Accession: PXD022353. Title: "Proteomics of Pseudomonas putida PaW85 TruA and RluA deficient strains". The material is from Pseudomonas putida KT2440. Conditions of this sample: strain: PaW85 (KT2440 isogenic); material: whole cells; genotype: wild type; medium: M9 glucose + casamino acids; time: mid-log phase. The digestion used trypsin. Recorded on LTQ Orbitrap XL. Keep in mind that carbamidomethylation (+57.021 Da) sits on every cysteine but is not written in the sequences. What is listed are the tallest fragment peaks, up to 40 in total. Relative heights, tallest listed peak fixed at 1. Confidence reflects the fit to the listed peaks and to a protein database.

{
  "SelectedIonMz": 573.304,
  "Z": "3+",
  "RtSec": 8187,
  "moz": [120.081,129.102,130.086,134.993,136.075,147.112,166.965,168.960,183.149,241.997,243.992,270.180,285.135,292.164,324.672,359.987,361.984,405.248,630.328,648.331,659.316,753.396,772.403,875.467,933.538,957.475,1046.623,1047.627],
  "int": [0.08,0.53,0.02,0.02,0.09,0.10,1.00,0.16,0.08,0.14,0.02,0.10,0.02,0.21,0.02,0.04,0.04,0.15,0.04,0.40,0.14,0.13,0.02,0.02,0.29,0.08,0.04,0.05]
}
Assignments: {"y1 +K": 147.112, "y6": 648.331, "y6^2": 324.672, "y8 +NL": 875.467, "b6": 659.316, "b7 +I": 772.403, "b9 +AN": 957.475, "y1-H2O": 129.102, "y1-NH3": 130.086, "y6-H2O": 630.328, "imm F": 120.081}
Likeliest peptide: KAMEQAIANLPAGFEK
Estimated probability: 0.90
Modified residues: none
Formula: C76H124N20O23S
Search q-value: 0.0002
Species: Pseudomonas putida
Measured neutral mass: 1716.890 Da
Residues the ladder does not order: K1-A6, P11-E15